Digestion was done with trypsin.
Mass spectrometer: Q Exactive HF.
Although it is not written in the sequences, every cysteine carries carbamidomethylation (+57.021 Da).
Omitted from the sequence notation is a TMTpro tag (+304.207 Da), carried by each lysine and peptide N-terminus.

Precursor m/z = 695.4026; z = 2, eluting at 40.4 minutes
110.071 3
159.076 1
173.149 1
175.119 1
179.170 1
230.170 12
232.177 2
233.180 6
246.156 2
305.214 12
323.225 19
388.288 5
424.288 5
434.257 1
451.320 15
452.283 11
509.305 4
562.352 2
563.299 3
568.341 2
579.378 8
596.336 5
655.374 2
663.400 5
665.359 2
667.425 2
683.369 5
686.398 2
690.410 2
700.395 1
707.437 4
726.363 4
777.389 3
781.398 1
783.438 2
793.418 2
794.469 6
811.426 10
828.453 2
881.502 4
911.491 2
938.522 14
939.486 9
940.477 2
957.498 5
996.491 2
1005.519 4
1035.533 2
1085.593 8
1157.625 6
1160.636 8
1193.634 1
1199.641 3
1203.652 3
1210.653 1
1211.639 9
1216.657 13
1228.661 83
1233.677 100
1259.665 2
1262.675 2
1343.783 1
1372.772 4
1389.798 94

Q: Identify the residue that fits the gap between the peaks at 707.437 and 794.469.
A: The separation is 87.032, consistent with serine (S) at residue mass 87.032.

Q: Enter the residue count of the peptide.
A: Length: 7 residues.

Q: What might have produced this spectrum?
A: {"FGSSQQK": "99%"}

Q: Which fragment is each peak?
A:
* 305.214 = tag ion
* 424.288 = a1
* 451.320 = y1
* 452.283 = b1
* 509.305 = b2
* 562.352 = y2-NH3
* 568.341 = a3
* 579.378 = y2
* 596.336 = b3
* 655.374 = a4
* 665.359 = b4-H2O
* 683.369 = b4
* 686.398 = precursor-H2O^2
* 690.410 = y3-NH3
* 707.437 = y3
* 783.438 = a5
* 793.418 = b5-H2O
* 794.469 = y4
* 811.426 = b5
* 881.502 = y5
* 911.491 = a6
* 938.522 = y6
* 939.486 = b6
* 1389.798 = precursor

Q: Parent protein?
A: Short-chain specific acyl-CoA dehydrogenase, mitochondrial (Acads, P15651), residues 130 to 136.

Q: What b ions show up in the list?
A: b1, b2, b3, b4, b5 and b6.

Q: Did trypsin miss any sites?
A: No.